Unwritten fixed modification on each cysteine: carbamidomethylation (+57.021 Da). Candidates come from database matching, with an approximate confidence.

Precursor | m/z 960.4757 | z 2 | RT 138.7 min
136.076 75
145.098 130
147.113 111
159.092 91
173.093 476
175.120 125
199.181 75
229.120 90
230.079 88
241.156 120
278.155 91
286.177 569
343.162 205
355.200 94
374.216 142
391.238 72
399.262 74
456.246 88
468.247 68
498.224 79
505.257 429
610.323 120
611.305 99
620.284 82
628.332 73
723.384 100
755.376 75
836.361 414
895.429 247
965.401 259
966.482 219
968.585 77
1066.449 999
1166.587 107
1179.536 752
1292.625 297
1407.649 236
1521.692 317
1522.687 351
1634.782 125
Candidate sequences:
  TALLNDLLTESEDMAQR | secure
Modifications: none; Error: +3.2 ppm; Matched intensity: 79%; Bonds covered: 13 of 16; Source protein: Dynamin-1-like protein (dnm1l, A0A8C4IMG3); Residues the ladder does not order: T1-A2, S11-E12, A15-Q16
Labelled peaks:
136.076 75 ?
145.098 130 a2
147.113 111 ?
159.092 91 ?
173.093 476 b2
175.120 125 y1
199.181 75 ?
229.120 90 int(DL)
230.079 88 int(ND)
241.156 120 ?
278.155 91 ?
286.177 569 b3
343.162 205 int(LND)
355.200 94 ?
374.216 142 y3
391.238 72 ?
399.262 74 b4
456.246 88 int(LLND)
468.247 68 ?
498.224 79 ?
505.257 429 y4
610.323 120 b6-H2O
611.305 99 b6-NH3
620.284 82 y5
628.332 73 b6
723.384 100 ?
755.376 75 ?
836.361 414 y7
895.429 247 ?
965.401 259 y8
966.482 219 ?
968.585 77 ?
1066.449 999 y9
1166.587 107 ?
1179.536 752 y10
1292.625 297 y11
1407.649 236 y12
1521.692 317 y13
1522.687 351 y13 M+1
1634.782 125 y14

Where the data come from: Source species: Dicentrarchus labrax. The sample: material: liver; time: 85 days of feeding. The proteins underwent trypsin digestion. The mass spectrometer used for acquisition was Q Exactive.